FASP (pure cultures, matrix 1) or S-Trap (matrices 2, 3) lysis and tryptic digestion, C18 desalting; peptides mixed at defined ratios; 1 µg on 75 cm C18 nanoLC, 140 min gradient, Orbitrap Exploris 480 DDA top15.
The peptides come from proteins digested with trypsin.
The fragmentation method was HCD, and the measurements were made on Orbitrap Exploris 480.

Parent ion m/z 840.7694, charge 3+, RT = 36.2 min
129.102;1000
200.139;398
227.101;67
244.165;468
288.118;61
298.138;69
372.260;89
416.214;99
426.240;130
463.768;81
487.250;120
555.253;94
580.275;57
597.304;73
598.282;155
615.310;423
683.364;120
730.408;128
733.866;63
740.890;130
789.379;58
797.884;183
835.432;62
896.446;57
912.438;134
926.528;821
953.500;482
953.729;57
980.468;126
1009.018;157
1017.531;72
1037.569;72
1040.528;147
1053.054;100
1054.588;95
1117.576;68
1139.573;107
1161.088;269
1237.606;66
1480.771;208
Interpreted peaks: 244.165 -> y2 +PK; 372.260 -> y3 +K; 730.408 -> y6 +TQE; 926.528 -> y8 +PV; 463.768 -> y8++; 1054.588 -> y9 +Q; 1480.771 -> y13; 740.890 -> y13++; 953.500 -> y17++; 1017.531 -> y18++ +Q; 1053.054 -> y19++ +A; 1117.576 -> y20++ +E; 1161.088 -> y21++ +S; 200.139 -> b2 +AK; 416.214 -> b4 +SE; 487.250 -> b5 +A; 615.310 -> b6 +Q; 912.438 -> b9 +PEA; 1040.528 -> b10 +K; 733.866 -> b14++; 797.884 -> b15++ +Q; 129.102 -> y1-H2O; 1037.569 -> y9-NH3; 683.364 -> y12-H2O++; 896.446 -> y16-NH3++; 1009.018 -> y18-NH3++; 597.304 -> b6-H2O; 598.282 -> b6-NH3; 789.379 -> b15-NH3++; 227.101 -> internal-PE; 288.118 -> internal-SEA; 298.138 -> internal-PEA
Ranking:
1) AKSEAQPEAKPEAEQPVTQEKPK (99%)
Modified residues: none
Chemical formula: C108H178N30O39
Mass error: -0.1 ppm
Matched intensity: 90%
Backbone bonds with an ion: 12 of 22
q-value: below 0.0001
Neutral mass: 2519.286 Da
Order not fixed by the main ion series: A1-K2, P7-A9, P11-E14, P16-V17, T18-E20, P22-K23